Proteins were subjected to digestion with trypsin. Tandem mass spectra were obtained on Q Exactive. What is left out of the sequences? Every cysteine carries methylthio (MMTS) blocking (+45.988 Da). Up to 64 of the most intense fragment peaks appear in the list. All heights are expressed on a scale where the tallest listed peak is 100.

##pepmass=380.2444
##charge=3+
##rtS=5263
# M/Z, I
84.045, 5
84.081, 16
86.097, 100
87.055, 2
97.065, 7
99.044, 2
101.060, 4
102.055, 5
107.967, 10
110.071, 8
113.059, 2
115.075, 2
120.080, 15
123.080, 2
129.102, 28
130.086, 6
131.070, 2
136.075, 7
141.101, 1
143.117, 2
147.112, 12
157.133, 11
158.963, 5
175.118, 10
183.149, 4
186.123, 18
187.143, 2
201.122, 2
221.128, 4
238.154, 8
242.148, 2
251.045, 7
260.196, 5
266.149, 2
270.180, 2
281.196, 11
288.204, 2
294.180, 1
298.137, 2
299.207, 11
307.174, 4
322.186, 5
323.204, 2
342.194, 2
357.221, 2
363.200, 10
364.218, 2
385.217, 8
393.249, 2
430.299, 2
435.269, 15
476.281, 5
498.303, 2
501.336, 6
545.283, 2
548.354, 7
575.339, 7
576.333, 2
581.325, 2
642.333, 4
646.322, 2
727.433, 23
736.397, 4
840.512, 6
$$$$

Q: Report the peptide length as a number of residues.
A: 11 amino acid residues.

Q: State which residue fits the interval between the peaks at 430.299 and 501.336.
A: A residue mass of 71.037, that of alanine (A), matches the observed gap of 71.037.

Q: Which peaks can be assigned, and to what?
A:
mz,ion
147.112,y(1) +K
260.196,y(2) +L
187.143,y(3)^2 +I
430.299,y(4) +G
501.336,y(5) +A
727.433,y(7) +PE
364.218,y(7)^2
840.512,y(8) +L
299.207,b(3) +IGK
129.102,y(1)-H2O
130.086,y(1)-NH3
281.196,b(3)-H2O
141.101,b(3)-H2O^2
143.117,a(2)
186.123,GK internal
242.148,AGI internal
298.137,PEA internal
581.325,PEAGIL internal
84.045,imm(E-H2O)
84.081,imm(K-NH3)
86.097,imm(L/I)
102.055,imm(E)

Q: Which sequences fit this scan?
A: IGKLPEAGILK, firm, 99%